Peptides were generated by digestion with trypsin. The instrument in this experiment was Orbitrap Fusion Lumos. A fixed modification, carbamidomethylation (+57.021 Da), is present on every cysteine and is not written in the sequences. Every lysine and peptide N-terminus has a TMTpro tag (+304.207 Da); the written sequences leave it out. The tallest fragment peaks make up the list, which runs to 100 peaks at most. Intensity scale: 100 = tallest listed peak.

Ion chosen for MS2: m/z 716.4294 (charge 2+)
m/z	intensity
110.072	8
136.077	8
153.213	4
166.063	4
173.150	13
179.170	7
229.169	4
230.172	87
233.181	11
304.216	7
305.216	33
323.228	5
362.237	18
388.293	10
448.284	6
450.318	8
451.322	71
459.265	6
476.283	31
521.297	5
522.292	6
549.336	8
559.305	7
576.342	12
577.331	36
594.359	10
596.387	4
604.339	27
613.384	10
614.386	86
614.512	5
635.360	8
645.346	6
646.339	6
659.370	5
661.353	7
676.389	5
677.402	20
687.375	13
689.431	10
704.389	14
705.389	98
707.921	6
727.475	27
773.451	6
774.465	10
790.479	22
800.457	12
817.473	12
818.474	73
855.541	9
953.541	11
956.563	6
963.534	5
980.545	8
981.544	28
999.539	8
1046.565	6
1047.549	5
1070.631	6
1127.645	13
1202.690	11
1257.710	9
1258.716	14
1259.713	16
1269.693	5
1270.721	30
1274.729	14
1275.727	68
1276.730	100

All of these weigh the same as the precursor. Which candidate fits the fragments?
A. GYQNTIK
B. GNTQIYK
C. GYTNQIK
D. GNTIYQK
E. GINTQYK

Choose B, GNTQIYK.

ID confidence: 0.99
Annotated peaks:
- 705.389: b4
- 614.386: y2
- 818.474: b5
- 451.322: y1
- 577.331: b3
- 305.216: whole tag
- 476.283: b2
- 981.544: b6
- 727.475: y3
- 790.479: a5
- 362.237: b1
- 687.375: b4-H2O
- 800.457: b5-H2O
- 953.541: a6
- 855.541: y4
- 549.336: a3
- 136.077: imm. Y
- 448.284: a2
- 707.921: p-NH3 2+
- 1070.631: y6
- 963.534: b6-H2O